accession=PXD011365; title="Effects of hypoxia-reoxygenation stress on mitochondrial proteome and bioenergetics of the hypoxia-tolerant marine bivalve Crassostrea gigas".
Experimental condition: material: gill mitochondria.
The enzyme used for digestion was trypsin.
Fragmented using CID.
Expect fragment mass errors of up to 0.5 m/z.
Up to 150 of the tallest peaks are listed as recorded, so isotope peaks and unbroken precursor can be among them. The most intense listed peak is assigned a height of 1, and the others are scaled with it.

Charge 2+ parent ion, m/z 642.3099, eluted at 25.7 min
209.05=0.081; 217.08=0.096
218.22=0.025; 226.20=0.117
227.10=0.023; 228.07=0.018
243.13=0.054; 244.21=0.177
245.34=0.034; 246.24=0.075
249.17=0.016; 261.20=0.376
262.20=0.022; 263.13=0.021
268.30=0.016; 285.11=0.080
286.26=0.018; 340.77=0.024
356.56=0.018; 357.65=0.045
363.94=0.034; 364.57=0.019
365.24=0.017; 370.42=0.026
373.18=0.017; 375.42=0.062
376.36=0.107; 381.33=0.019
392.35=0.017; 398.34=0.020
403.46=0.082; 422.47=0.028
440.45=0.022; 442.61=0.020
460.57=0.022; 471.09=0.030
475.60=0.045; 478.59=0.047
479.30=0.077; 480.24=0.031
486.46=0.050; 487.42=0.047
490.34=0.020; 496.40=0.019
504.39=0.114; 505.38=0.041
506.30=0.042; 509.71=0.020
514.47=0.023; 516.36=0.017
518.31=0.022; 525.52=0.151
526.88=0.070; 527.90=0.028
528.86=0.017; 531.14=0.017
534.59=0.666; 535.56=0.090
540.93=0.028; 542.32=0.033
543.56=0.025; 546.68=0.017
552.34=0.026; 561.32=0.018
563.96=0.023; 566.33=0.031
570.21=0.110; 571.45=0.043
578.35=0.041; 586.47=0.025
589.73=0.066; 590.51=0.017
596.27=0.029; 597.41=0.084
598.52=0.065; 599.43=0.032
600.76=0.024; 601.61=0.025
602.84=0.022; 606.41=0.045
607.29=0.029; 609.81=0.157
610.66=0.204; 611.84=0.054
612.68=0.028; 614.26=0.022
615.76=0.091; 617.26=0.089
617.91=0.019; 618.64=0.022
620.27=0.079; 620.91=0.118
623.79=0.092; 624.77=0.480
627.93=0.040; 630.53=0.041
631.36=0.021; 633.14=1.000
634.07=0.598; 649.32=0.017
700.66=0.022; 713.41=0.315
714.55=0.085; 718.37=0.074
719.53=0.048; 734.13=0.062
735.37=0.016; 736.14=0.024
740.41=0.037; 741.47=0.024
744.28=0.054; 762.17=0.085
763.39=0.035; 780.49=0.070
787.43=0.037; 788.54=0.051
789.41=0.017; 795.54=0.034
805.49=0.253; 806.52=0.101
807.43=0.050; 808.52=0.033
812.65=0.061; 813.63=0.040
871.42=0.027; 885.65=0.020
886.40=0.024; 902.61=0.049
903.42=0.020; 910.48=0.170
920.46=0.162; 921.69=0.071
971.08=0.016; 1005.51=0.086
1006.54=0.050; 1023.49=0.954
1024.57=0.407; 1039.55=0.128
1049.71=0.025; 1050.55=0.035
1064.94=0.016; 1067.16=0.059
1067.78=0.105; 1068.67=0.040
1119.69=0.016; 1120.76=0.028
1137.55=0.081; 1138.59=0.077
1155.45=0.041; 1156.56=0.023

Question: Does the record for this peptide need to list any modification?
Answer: No, none.

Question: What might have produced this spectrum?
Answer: {"SEFDSTIKDNK": "high"}

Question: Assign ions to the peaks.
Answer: y2 +NK = 261.20, y3 +D = 376.36, y4 +K = 504.39, y5 +I = 617.26, y6 +T = 718.37, y7 +S = 805.49, y7++ = 403.46, y8 +D = 920.46, y9++ +F = 534.59, b2 +SE = 217.08, b4 +FD = 479.30, b5 +S = 566.33, b9 = 1023.49, b10 +N = 1137.55, y2-NH3 = 244.21, y7-H2O = 787.43, y9-NH3 = 1050.55, y9-H2O++ = 525.52, b9-H2O = 1005.51, precursor-H2O++ = 633.14, b4 isotope = 480.24, y4 isotope = 505.38, y7 isotope = 806.52, b9 isotope = 1024.57